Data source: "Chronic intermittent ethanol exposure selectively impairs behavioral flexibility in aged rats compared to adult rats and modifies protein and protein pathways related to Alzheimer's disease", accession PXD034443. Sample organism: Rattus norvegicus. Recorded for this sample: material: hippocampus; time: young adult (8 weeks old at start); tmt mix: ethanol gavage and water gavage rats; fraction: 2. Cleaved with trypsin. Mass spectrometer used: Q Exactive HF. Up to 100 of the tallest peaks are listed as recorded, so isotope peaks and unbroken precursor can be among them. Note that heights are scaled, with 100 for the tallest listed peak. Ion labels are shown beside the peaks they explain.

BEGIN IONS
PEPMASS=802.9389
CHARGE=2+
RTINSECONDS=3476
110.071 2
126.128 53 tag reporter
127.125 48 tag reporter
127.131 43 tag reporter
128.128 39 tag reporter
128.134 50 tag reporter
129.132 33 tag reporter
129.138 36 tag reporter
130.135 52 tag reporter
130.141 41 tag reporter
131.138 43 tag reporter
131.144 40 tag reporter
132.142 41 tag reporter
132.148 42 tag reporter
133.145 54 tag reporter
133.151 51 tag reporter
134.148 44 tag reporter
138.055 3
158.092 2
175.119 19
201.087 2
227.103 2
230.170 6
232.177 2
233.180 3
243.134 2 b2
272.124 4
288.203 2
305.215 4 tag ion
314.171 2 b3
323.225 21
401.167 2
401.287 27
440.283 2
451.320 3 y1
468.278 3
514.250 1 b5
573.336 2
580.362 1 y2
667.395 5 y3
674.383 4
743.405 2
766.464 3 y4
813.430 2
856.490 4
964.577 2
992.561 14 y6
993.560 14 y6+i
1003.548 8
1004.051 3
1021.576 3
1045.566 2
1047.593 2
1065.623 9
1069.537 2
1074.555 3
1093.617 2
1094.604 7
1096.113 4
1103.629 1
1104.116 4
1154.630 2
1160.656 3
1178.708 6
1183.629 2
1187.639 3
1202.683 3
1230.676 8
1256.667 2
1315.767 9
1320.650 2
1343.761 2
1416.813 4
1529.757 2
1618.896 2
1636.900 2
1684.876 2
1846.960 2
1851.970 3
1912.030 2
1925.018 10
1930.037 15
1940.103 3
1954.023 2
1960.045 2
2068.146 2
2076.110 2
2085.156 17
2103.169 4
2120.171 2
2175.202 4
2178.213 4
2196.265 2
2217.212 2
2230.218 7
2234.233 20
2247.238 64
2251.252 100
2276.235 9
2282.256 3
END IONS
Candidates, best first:
1. LEAEAVPEVSEK(tmtpro) (fairly high)
PTMs: a TMTpro tag on K12 | Formula: C64[13C]7H118N14[15N]2O25 | Intensity explained: 60% | Bond coverage: 8 of 11 | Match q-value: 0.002 | Protein match: Glutaredoxin-3 (Glrx3, Q9JLZ1) | Protein positions: 70-81 | Neutral mass: 1603.863 Da | Order taken from the database: L1-E2, E4-A5, P7-E8